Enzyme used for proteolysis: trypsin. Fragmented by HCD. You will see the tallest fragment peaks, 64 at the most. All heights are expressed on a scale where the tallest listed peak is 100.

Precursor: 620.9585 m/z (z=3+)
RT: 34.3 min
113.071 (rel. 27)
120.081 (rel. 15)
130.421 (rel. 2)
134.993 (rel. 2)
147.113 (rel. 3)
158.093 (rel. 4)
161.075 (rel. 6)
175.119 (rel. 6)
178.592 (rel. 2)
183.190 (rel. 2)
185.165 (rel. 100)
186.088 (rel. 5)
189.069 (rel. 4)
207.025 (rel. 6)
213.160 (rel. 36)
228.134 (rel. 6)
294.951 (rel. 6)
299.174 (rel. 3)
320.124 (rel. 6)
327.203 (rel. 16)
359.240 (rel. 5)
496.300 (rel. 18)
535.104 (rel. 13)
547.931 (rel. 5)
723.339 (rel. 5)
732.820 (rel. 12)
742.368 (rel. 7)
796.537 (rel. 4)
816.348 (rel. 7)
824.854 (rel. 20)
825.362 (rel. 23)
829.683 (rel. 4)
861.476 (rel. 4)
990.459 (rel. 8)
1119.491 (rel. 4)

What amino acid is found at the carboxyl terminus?
Arginine [R].

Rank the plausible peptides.
VLNADTQETM[+15.9949]MDHALR
Estimated probability: 95%

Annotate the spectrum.
158.093 -> y1-NH3; 175.119 -> y1; 185.165 -> a2; 186.088 -> NA internal; 213.160 -> b2; 228.134 -> LN internal; 299.174 -> LNA internal; 327.203 -> b3; 359.240 -> y3; 496.300 -> y4; 742.368 -> b7; 816.348 -> y14-NH3++; 824.854 -> y14++; 825.362 -> y14++ isotope; 990.459 -> y8; 1119.491 -> b10

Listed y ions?
y1, y3, y4, y8 and y14.